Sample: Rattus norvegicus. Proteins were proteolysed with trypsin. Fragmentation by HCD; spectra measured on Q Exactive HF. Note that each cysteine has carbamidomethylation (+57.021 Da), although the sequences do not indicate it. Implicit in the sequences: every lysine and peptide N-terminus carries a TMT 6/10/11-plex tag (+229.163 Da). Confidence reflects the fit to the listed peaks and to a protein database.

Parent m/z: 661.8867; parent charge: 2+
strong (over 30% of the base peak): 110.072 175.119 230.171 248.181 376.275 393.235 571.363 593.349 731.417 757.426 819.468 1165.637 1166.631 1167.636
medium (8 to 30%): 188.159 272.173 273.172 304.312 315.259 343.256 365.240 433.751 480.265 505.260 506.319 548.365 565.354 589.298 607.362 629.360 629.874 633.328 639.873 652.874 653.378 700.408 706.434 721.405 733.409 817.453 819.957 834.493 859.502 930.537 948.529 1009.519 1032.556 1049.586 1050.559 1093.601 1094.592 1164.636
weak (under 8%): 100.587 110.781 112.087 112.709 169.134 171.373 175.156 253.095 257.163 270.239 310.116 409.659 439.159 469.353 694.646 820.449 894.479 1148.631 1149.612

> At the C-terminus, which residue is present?
Arginine, R.

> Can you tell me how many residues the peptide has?
Length: 9 residues.

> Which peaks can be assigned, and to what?
175.119 = y1, 817.453 = y7, 930.537 = y8, 393.235 = b1, 506.319 = b2, 607.362 = b3, 706.434 = b4, 834.493 = b5, 948.529 = b6, 1049.586 = b7, 257.163 = y2-NH3, 1032.556 = b7-NH3, 365.240 = a1, 652.874 = p-H2O 2+, 653.378 = p-NH3 2+, 112.087 = R-NH3 immonium, 230.171 = intact tag

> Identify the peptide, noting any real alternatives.
YLTVQNTVR (very high)